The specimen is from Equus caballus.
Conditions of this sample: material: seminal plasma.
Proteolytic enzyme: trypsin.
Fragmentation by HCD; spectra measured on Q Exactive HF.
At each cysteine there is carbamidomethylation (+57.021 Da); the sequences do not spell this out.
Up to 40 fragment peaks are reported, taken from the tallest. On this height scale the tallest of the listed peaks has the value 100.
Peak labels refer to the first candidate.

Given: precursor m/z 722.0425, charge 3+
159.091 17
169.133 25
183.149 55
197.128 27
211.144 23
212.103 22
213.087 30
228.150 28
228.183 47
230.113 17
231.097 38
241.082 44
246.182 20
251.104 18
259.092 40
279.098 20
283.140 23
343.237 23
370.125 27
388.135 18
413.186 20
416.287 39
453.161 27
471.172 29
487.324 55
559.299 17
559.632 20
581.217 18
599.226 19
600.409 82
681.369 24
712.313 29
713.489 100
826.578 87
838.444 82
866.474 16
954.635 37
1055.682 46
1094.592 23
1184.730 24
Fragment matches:
m/z 838.444: y15²⁺
m/z 1094.592: y10
m/z 343.237: y3
m/z 279.098: b2
m/z 246.182: y2
m/z 251.104: a2
m/z 159.091: W immonium
m/z 866.474: y8
Top candidate: YDPLPNAWIDLHDVTAPVK
Conf.: 90%
Close rivals: none in contention
PTMs: none | Chemical formula: C101H150N24O29 | Monoisotopic mass: 2163.1001 Da | Explained intensity: 16% | Taxon: Equus caballus | Observed mass: 2163.106 Da | Order not shown by the fragments: Y1-D2, P3-L4, P5-I9, D10-L11, H12-A16, V18-K19